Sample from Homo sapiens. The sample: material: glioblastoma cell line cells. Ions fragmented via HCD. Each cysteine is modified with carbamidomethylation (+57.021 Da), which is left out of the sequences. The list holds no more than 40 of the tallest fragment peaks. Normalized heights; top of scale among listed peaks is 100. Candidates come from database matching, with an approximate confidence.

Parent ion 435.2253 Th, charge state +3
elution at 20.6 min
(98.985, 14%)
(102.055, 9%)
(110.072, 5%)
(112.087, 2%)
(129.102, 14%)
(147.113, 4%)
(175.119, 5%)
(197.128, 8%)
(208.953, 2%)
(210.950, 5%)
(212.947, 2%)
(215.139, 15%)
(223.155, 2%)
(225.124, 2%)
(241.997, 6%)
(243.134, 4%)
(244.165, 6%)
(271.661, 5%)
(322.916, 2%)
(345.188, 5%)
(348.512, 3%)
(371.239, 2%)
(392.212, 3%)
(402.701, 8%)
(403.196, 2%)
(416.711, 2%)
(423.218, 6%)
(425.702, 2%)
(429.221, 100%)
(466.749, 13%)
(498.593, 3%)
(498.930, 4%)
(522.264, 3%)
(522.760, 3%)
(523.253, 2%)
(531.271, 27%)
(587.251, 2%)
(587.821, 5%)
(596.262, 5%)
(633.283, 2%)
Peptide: ELEKDRETQR, very high
Chemical formula: C52H90N18O21
Mass error: +1.0 ppm
Share of listed intensity explained: 64%
Bonds covered: 6 of 9
Precursor neutral mass: 1302.654 Da
Residues the ladder does not order: R6-Q9
Annotated peaks: 102.055: a1+, 112.087: imm. R-NH3, 175.119: y1+, 215.139: a2+, 225.124: b2-H2O+, 243.134: b2+, 345.188: y5++, 392.212: y9+++, 402.701: y6++, 429.221: precursor-H2O+++, 466.749: y7++, 522.264: y8-H2O++, 522.760: y8-NH3++, 531.271: y8++